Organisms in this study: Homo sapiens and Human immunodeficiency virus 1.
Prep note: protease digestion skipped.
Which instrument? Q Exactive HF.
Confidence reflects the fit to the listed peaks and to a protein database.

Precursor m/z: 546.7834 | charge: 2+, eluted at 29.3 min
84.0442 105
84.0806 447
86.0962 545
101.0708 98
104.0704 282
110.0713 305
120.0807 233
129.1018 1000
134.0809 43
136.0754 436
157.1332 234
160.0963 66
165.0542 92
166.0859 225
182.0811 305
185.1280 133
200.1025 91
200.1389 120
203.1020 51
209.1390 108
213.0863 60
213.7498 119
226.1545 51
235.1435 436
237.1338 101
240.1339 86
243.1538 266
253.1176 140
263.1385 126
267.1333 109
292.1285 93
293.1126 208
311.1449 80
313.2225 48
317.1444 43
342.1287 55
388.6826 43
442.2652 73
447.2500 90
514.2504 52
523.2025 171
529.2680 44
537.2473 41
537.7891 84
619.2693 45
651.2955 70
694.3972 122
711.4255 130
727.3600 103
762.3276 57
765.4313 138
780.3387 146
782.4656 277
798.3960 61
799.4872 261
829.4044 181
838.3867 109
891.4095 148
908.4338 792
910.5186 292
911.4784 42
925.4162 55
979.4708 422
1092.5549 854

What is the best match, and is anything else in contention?
LAKEKPDEY
Certainty: 99%

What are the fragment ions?
y1	182.08
y4	523.20
y5	651.30
y6	780.34
y7	908.43
y8	979.47
b2	185.13
b3	313.22
b4	442.27
b8	911.48
y2-18	293.11
y5-18^2	317.14
y6-18	762.33
y7-17	891.41
a2	157.13
parent	1092.55
internal PDE	342.13
immonium E-18	84.04
immonium K-17	84.08
immonium L/I	86.10
immonium Y	136.08

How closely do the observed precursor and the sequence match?
The theoretical m/z is 546.7822, which gives an error of +2.2 ppm.

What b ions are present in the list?
b2, b3, b4 and b8.

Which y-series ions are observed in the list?
y1, y4, y5, y6, y7 and y8.

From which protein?
BRD4-interacting chromatin-remodeling complex-associated protein (BICRA, Q9NZM4, Homo sapiens), residues 1193 to 1201.